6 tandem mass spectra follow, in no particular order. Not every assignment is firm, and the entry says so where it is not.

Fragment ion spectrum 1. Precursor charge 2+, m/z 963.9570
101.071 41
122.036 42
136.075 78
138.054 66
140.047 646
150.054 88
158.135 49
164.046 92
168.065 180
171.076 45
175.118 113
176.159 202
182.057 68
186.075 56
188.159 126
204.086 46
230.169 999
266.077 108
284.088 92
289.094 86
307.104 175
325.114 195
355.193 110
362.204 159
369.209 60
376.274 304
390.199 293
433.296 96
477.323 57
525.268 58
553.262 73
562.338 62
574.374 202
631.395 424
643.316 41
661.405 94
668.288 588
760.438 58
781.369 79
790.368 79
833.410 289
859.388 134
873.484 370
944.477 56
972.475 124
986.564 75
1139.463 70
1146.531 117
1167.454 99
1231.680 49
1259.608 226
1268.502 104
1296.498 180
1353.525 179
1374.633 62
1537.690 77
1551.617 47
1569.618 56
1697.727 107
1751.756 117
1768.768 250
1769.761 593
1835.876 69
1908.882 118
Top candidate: [+229.1629]-C[+57.0215]YDIN[-17.0265]EC[+57.0215]EGPTK[+229.1629]
Match confidence: fair
Fragment matches: 136.075 is Y immonium; 230.169 is whole tag; 362.204 is a1; 376.274 is y1; 390.199 is b1; 477.323 is y2; 553.262 is b2; 574.374 is y3; 631.395 is y4; 668.288 is b3; 760.438 is y5; 781.369 is b4; 1139.463 is a7; 1146.531 is y8; 1167.454 is b7; 1259.608 is y9; 1268.502 is a8; 1296.498 is b8; 1353.525 is b9; 1374.633 is y10; 1537.690 is y11; 1551.617 is b11

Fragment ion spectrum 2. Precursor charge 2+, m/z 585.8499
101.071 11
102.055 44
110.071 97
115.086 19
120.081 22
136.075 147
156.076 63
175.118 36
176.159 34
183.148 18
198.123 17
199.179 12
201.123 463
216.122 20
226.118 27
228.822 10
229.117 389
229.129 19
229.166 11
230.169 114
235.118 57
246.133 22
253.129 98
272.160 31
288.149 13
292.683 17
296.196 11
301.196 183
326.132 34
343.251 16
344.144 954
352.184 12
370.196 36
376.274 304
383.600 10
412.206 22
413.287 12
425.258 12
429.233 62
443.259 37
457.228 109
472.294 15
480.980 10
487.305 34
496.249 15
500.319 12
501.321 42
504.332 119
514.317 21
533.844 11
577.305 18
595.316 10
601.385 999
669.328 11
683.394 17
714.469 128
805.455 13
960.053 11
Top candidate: DIDIIPQK[+229.1629]
Match confidence: firm
PTMs: a TMT 6/10/11-plex tag on K8 | Theoretical neutral mass: 1169.6859 Da | Precursor error: -0.5 ppm | Bond coverage: 6 of 7 | Stretches of unproven order: D1-I2
Fragment matches: 101.071 is Q immonium; 198.123 is internal-PQ-CO; 201.123 is a2; 226.118 is internal-PQ; 229.117 is b2; 230.169 is whole tag; 326.132 is b3-H2O; 344.144 is b3; 376.274 is y1; 429.233 is a4; 457.228 is b4; 487.305 is y2-NH3; 504.332 is y2; 601.385 is y3; 714.469 is y4

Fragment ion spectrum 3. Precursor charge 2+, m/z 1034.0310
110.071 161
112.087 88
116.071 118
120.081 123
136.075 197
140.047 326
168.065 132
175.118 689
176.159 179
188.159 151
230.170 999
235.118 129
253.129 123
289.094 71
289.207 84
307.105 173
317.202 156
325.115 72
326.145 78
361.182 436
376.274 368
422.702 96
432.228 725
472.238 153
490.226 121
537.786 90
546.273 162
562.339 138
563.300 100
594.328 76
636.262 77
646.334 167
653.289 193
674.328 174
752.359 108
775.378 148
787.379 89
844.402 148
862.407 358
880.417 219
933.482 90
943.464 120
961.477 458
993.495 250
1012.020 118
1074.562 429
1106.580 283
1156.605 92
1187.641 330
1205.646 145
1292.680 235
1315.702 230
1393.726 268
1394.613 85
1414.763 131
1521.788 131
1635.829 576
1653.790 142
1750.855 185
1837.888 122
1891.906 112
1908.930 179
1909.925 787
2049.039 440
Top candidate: [+229.1629]-SDNQTSVLIQVYEGER
Match confidence: firm
PTMs: a TMT 6/10/11-plex tag on the N-terminus | Theoretical neutral mass: 2066.0483 Da | Precursor error: -0.4 ppm | Bond coverage: 14 of 15 | Stretches of unproven order: G14-E15
Fragment matches: 112.087 is R-NH3 immonium; 136.075 is Y immonium; 175.118 is y1; 230.170 is whole tag; 289.207 is a1; 317.202 is b1; 361.182 is y3; 432.228 is b2; 490.226 is y4; 546.273 is b3; 594.328 is y10-H2O++; 636.262 is y5-NH3; 646.334 is a4; 653.289 is y5; 674.328 is b4; 752.359 is y6; 775.378 is b5; 844.402 is b6-H2O; 862.407 is b6; 880.417 is y7; 933.482 is a7; 943.464 is b7-H2O; 961.477 is b7; 993.495 is y8; 1074.562 is b8; 1106.580 is y9; 1187.641 is b9; 1205.646 is y10; 1292.680 is y11; 1315.702 is b10; 1393.726 is y12; 1414.763 is b11; 1521.788 is y13; 1635.829 is y14; 1750.855 is y15

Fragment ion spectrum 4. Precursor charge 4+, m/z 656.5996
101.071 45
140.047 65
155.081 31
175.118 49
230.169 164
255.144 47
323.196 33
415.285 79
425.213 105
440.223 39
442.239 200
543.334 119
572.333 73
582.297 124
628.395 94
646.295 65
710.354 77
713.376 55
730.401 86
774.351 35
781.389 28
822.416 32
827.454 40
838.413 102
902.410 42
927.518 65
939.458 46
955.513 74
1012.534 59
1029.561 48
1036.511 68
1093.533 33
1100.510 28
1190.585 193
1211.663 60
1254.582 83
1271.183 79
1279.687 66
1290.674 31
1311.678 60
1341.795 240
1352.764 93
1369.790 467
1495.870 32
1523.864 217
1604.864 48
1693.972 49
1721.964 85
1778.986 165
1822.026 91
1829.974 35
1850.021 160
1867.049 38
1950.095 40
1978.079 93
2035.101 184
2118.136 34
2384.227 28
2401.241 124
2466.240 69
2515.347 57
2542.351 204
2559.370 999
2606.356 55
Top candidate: [+229.1629]-RGETGPQGK[+229.1629]PGPTGAQGM[+15.9949]P[+15.9949]GPR
Match confidence: fair
Fragment matches: 101.071 is Q immonium; 175.118 is y1; 230.169 is whole tag; 255.144 is y2-NH3; 425.213 is y4-NH3; 442.239 is y4; 572.333 is b3; 582.297 is y6-CH4SO; 646.295 is y6; 710.354 is y7-CH4SO; 713.376 is b5-NH3; 730.401 is b5; 774.351 is y7; 781.389 is y8-CH4SO; 827.454 is b6; 838.413 is y9-CH4SO; 902.410 is y9; 927.518 is a7; 939.458 is y10-CH4SO; 955.513 is b7; 1012.534 is b8; 1036.511 is y11-CH4SO; 1093.533 is y12-CH4SO; 1100.510 is y11; 1190.585 is y13-CH4SO; 1254.582 is y13; 1341.795 is a9; 1352.764 is b9-NH3; 1369.790 is b9; 1495.870 is a11; 1523.864 is b11; 1604.864 is y15-CH4SO; 1693.972 is a13; 1721.964 is b13; 1778.986 is b14; 1822.026 is a15; 1829.974 is y17-CH4SO; 1850.021 is b15; 1950.095 is a16; 1978.079 is b16; 2035.101 is b17; 2118.136 is b18-CH4SO

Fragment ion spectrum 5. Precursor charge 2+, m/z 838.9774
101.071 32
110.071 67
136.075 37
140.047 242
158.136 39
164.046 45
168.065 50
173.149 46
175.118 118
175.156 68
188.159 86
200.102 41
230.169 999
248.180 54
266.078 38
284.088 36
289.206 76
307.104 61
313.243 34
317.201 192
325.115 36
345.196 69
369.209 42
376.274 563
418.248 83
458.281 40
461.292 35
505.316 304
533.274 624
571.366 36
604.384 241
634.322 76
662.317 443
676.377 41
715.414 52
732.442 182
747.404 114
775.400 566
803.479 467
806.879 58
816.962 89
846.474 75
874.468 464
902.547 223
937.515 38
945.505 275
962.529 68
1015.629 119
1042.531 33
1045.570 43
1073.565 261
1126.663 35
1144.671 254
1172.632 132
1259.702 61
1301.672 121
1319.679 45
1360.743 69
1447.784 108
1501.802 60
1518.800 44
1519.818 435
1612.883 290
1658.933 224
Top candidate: [+229.1629]-STDELVAQVEK[+229.1629]
Match confidence: firm
PTMs: a TMT 6/10/11-plex tag on the N-terminus and a TMT 6/10/11-plex tag on K11 | Theoretical neutral mass: 1675.9398 Da | Precursor error: +0.3 ppm | Bond coverage: 10 of 10 | Stretches of unproven order: none
Fragment matches: 101.071 is Q immonium; 200.102 is internal-AQ; 230.169 is whole tag; 289.206 is a1; 317.201 is b1; 376.274 is y1; 418.248 is b2; 505.316 is y2; 533.274 is b3; 604.384 is y3; 634.322 is a4; 662.317 is b4; 715.414 is y4-NH3; 732.442 is y4; 747.404 is a5; 775.400 is b5; 803.479 is y5; 846.474 is a6; 874.468 is b6; 902.547 is y6; 945.505 is b7; 1015.629 is y7; 1045.570 is a8; 1073.565 is b8; 1126.663 is y8-H2O; 1144.671 is y8; 1172.632 is b9; 1259.702 is y9; 1301.672 is b10; 1360.743 is y10

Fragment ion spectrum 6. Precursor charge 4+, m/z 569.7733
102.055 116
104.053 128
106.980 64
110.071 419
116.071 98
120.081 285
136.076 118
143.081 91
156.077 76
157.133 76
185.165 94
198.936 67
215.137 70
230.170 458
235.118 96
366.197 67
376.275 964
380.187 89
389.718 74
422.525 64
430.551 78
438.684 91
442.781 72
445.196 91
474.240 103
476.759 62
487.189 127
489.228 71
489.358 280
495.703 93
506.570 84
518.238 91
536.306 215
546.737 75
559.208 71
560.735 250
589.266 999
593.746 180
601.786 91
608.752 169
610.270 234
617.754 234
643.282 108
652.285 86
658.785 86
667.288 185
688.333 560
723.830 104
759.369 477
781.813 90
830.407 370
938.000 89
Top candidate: [+229.1629]-EDDVAALVVDNGSGMC[+57.0215]K[+229.1629] plus a potassium ion in place of a proton (+37.956 Da), site not determined
Match confidence: good
Fragment matches: 102.055 is E immonium; 104.053 is M immonium; 143.081 is internal-AA; 230.170 is whole tag; 376.275 is y1; 474.240 is b2; 536.306 is y2; 589.266 is b3; 608.752 is y9-H2O++; 617.754 is y9++; 658.785 is y10-NH3++; 667.288 is y10++; 688.333 is b4; 723.830 is y11++; 759.369 is b5; 830.407 is b6

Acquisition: The sample is from Nematostella vectensis. Protease for the digest: trypsin. The instrument in this experiment was Q Exactive.